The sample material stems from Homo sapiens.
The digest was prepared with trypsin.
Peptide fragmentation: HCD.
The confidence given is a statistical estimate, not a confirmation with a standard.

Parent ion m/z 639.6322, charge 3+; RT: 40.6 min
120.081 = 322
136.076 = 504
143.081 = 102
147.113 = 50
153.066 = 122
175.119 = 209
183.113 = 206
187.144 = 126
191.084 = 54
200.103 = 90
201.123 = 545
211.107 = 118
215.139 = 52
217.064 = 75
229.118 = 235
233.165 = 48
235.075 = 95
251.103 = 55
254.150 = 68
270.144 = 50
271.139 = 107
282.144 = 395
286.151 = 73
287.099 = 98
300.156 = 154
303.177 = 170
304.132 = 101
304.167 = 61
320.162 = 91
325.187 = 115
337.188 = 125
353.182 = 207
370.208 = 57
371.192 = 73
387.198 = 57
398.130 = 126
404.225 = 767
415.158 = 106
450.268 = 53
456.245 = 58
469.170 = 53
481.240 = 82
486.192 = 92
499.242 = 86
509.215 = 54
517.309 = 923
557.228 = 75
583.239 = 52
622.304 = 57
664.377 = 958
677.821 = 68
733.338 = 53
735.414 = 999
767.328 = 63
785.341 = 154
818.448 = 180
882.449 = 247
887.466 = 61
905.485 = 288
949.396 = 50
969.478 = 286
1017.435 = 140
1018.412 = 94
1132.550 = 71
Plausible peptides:
* EVAAQGNDYSM[Oxidation]AFLTQR (prob. 99%)
Calculated monoisotopic mass: 1915.8734 Da
Precursor mass error: +0.7 ppm
Intensity explained: 82%
Protein's organism: Homo sapiens
Residues whose order the peaks leave open: E1-V2, Q5-D8
Peak annotations:
120.081 = 322 = immonium F
136.076 = 504 = immonium Y
143.081 = 102 = int(AA)
147.113 = 50 = ?
153.066 = 122 = ?
175.119 = 209 = y1
183.113 = 206 = ?
187.144 = 126 = int(LT-28)
191.084 = 54 = ?
200.103 = 90 = int(AQ)
201.123 = 545 = a2
211.107 = 118 = b2-18
215.139 = 52 = int(LT)
217.064 = 75 = int(SM[Oxidation]-18)
229.118 = 235 = b2
233.165 = 48 = ?
235.075 = 95 = int(SM[Oxidation])
251.103 = 55 = int(YS)
254.150 = 68 = ?
270.144 = 50 = ?
271.139 = 107 = int(AAQ)
282.144 = 395 = b3-18
286.151 = 73 = y2-17
287.099 = 98 = int(GND)
300.156 = 154 = b3
303.177 = 170 = y2
304.132 = 101 = ?
304.167 = 61 = ?
320.162 = 91 = ?
325.187 = 115 = ?
337.188 = 125 = ?
353.182 = 207 = b4-18
370.208 = 57 = int(VAAQ)
371.192 = 73 = b4
387.198 = 57 = y3-17
398.130 = 126 = ?
404.225 = 767 = y3
415.158 = 106 = int(QGND)
450.268 = 53 = ?
456.245 = 58 = ?
469.170 = 53 = ?
481.240 = 82 = b5-18
486.192 = 92 = ?
499.242 = 86 = ?
509.215 = 54 = ?
517.309 = 923 = y4
557.228 = 75 = ?
583.239 = 52 = ?
622.304 = 57 = ?
664.377 = 958 = y5
677.821 = 68 = ?
733.338 = 53 = ?
735.414 = 999 = y6
767.328 = 63 = b8-18
785.341 = 154 = b8
818.448 = 180 = y7-64
882.449 = 247 = y7
887.466 = 61 = ?
905.485 = 288 = y8-64
949.396 = 50 = ?
969.478 = 286 = y8
1017.435 = 140 = b10-18
1018.412 = 94 = b10-17
1132.550 = 71 = y9